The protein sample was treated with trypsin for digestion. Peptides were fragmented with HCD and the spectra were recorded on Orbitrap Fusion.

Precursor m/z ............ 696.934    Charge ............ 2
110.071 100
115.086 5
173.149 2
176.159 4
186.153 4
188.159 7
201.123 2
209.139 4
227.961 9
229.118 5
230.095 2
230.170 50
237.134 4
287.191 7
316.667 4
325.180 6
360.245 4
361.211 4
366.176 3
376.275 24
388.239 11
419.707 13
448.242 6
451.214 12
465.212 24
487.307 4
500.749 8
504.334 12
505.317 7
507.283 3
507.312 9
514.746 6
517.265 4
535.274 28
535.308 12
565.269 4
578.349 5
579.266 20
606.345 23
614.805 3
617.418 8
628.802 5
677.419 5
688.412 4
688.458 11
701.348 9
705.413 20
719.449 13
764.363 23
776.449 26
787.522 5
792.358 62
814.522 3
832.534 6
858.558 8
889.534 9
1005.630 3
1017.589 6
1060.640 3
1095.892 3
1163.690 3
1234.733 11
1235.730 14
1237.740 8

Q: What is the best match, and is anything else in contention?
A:
- (+229.16)-GTFAVALQK(+229.16) (prob. 99%)

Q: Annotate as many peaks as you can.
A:
230.170	intact tag
776.449	b_6
376.275	y_1
606.345	b_4
705.413	b_5
535.308	b_3
504.334	y_2
388.239	b_2
688.458	y_4
889.534	b_7
507.312	a_3
858.558	y_6
617.418	y_3
287.191	b_1
1017.589	b_8
787.522	y_5
677.419	a_5
578.349	a_4
487.307	y_2-17
360.245	a_2
1005.630	y_7